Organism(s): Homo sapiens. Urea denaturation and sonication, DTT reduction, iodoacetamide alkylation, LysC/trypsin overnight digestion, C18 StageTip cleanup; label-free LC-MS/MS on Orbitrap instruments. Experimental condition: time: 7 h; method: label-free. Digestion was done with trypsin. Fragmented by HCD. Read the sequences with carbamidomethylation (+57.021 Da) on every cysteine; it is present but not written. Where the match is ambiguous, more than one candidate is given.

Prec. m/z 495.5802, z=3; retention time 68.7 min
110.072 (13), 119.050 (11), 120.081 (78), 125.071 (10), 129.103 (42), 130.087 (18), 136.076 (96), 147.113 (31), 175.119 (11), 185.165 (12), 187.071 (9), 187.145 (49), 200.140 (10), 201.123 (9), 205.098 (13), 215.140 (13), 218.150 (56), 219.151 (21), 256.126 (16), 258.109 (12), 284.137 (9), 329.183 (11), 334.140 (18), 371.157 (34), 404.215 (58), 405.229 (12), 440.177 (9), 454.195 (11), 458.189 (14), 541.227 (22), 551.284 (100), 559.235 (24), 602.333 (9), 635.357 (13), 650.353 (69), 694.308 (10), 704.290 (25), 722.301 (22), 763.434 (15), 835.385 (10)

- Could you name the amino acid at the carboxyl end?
  That is lysine (K).

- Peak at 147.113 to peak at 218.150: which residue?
  The gap equals 71.037 and corresponds to alanine (A), which has a residue mass of 71.037.

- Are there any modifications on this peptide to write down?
  Nope.

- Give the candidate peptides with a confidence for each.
  SPASDTYIVFGEAK (prob. 0.98)

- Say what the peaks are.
  y1 +K at 147.113, y2 +A at 218.150, y4 +GE at 404.215, y5 +F at 551.284, y6 +V at 650.353, y7 +I at 763.434, b5 at 458.189, b6 +T at 559.235, b7 +Y at 722.301, b8 +I at 835.385, y1-18 at 129.103, y1-17 at 130.087, y2-18 at 200.140, y2-17 at 201.123, y3-18 at 329.183, b5-18 at 440.177, b6-18 at 541.227, b7-18 at 704.290, a7 at 694.308, internal GE at 187.071, internal FG at 205.098, internal GEA at 258.109, internal FGE at 334.140, internal PASD at 371.157, F immonium at 120.081, Y immonium at 136.076